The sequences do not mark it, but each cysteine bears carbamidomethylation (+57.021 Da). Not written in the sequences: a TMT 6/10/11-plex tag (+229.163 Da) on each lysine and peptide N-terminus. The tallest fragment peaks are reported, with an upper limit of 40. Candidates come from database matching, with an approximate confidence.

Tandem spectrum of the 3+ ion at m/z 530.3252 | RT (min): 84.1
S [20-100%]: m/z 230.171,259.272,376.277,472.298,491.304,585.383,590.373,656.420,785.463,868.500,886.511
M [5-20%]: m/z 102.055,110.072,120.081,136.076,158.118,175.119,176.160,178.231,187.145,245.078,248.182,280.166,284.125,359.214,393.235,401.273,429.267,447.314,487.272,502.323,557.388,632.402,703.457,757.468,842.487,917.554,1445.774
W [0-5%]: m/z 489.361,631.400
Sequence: ELIAETIVDK
Confidence in the match: confident, 99%
Mods: only the fixed ones
Molecular formula: C66[13C]8H127N13[15N]2O22
Theoretical neutral mass: 1587.9489 Da
Mass error: +3.0 ppm
Matched intensity: 65%
Backbone bonds with an ion: 9 of 9
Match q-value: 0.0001
From protein: Uncharacterized metallophosphoesterase-like protein YydB (yydB, Q45600)
Organism: Bacillus subtilis
Matched peaks: 376.28 is y1 | 590.37 is y3 | 230.17 is intact tag | 491.30 is y2 | 785.46 is b5 | 585.38 is b3 | 656.42 is b4 | 868.50 is b6-18 | 472.30 is b2 | 886.51 is b6 | 359.21 is b1 | 703.46 is y4 | 102.06 is Imm-E | 557.39 is a3 | 757.47 is a5

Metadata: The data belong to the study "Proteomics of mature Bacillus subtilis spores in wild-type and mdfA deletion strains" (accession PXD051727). The sample derives from Bacillus subtilis PY79. Conditions of this sample: strain: PY79; material: mature spores; extract: high pH reversed-phase peptide fraction; fraction: 3. The protein sample was treated with trypsin for digestion. Mass spectrometer used: Orbitrap Fusion.